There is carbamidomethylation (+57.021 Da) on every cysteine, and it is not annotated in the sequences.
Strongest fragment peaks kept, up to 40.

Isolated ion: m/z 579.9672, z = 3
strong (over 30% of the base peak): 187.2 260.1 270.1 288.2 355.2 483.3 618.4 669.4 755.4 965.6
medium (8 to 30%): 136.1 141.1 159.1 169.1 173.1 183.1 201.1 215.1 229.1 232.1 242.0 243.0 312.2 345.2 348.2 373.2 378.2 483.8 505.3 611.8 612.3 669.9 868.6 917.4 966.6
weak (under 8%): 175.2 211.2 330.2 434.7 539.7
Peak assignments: 175.2 y1 +R; 232.1 y2 +G; 345.2 y3 +I; 173.1 y3(2+); 505.3 y4 +C; 618.4 y5 +L; 755.4 y6 +H; 868.6 y7 +L; 434.7 y7(2+); 965.6 y8 +P; 483.3 y8(2+); 539.7 y9(2+) +L; 611.8 y11(2+) +GS; 669.4 y12(2+) +D; 187.2 b2 +AD; 288.2 b3 +T; 215.1 y2-NH3; 169.1 b2-H2O; 270.1 b3-H2O; 159.1 a2; 260.1 a3; 373.2 a4; 378.2 b8-H2O(2+) or y6(2+); 966.6 y8 13C
Rank 1: ADTLDGSLPLHLCIGR
Posterior probability: 0.99
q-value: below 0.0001
Observed mass: 1736.880 Da

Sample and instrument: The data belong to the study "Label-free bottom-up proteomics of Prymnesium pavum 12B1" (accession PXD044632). The analysed material came from Prymnesium parvum. Sample conditions: strain: 12B1; material: lyophilized cell pellet; extract: tryptic peptides (urea/SDS lysate). The enzyme used for digestion was trypsin. MS instrument: Orbitrap Fusion | fragmentation: HCD. Fragments were measured at unit resolution, so match them within 0.5 m/z.